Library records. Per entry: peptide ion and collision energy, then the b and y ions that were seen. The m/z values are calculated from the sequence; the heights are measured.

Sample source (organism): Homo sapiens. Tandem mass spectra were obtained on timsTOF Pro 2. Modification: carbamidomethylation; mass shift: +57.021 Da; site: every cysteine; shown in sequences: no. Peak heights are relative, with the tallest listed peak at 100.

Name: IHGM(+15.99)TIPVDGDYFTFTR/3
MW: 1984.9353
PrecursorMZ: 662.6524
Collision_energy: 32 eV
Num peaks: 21
276.167 63 y2
278.631 100 b5^2
308.172 32 b3
335.173 99 b6^2
417.711 80 y6^2
423.235 36 y3
524.283 45 y4
556.255 47 b5
659.309 78 y11^2
669.339 90 b6
671.351 69 y5
834.414 31 y6
865.460 63 b8
949.441 45 y7
980.487 60 b9
1006.463 28 y8
1037.508 6 b10
1121.490 89 y9
1152.535 54 b11
1220.558 27 y10
1317.611 43 y11

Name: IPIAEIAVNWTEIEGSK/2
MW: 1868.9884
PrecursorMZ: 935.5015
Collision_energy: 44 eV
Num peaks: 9
420.209 50 y4
524.308 100 b5
637.392 77 b6
662.336 63 y6
708.429 81 b7
921.540 38 b9
1063.505 50 y9
1162.574 57 y10
1233.611 41 y11

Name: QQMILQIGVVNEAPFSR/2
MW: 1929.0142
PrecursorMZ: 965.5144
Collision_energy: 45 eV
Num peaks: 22
388.165 34 b3
501.249 100 b4
506.272 96 y4
577.309 30 y5
614.333 40 b5
706.352 45 y6
742.392 68 b6
820.395 58 y7
855.476 41 b7
912.497 19 b8
919.463 51 y8
1011.566 30 b9
1018.532 31 y9
1075.553 59 y10
1110.634 31 b10
1188.637 33 y11
1224.677 11 b11
1316.696 44 y12
1424.757 21 b13
1429.780 17 y13
1542.864 16 y14
1673.904 33 y15

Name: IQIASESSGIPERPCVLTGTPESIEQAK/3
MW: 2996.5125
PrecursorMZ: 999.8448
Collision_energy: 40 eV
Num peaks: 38
242.150 5 b2
355.234 53 b3
426.271 72 b4
451.235 94 y8^2
475.251 43 y4
513.303 27 b5
642.346 100 b6
675.367 38 y6
684.859 40 b13^2
729.378 30 b7
804.410 24 y7
815.411 55 y15^2
816.410 19 b8
873.431 25 b9
893.462 46 y16^2
901.463 22 y8
919.477 38 b17^2
970.001 14 b18^2
986.515 70 b10
998.512 34 b19^2
1002.510 48 y9
1006.510 55 y18^2
1049.036 50 b20^2
1059.532 36 y10
1063.052 47 y19^2
1091.562 50 y20^2
1135.078 43 y21^2
1160.579 30 y11
1178.594 67 y22^2
1212.611 34 b12
1243.116 85 y23^2
1273.663 15 y12
1286.632 47 y24^2
1322.150 41 y25^2
1326.663 28 b25^2
1378.692 30 y26^2
1442.721 53 y27^2
1625.795 6 b15